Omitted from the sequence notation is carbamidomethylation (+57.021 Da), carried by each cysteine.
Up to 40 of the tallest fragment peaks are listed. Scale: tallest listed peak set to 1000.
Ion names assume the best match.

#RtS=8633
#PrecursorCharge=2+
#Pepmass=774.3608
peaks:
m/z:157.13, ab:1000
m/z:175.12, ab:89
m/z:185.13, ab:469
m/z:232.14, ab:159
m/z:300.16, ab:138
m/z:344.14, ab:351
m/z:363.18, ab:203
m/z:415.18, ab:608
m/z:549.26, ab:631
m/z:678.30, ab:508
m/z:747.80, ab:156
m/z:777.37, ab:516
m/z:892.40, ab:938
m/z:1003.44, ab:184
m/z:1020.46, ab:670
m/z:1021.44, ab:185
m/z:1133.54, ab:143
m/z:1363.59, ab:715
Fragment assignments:
m/z 157.13: a2
m/z 175.12: y1
m/z 185.13: b2
m/z 232.14: y2
m/z 300.16: b3
m/z 344.14: IDD internal
m/z 363.18: y3
m/z 415.18: b4
m/z 549.26: y4
m/z 678.30: y5
m/z 777.37: y6
m/z 892.40: y7
m/z 1003.44: y8-17
m/z 1020.46: y8
m/z 1133.54: y9
m/z 1363.59: y11
Best match: AIDDLQDVEWMGR
Est. probability: 99%
Formula: C66H102N18O23S | Theoretical neutral mass: 1546.7086 Da | Mass error: -1.0 ppm | Backbone bonds with an ion: 11 of 12 | Peptide ends: one end was not made by the enzyme | Residues the ladder does not order: A1-I2

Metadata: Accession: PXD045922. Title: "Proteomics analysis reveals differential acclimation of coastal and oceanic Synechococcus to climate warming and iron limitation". Sample details: organism: Synechococcus sp; material: cells; medium: Aquil synthetic seawater. Cleavage enzyme: trypsin. Spectra from Q Exactive.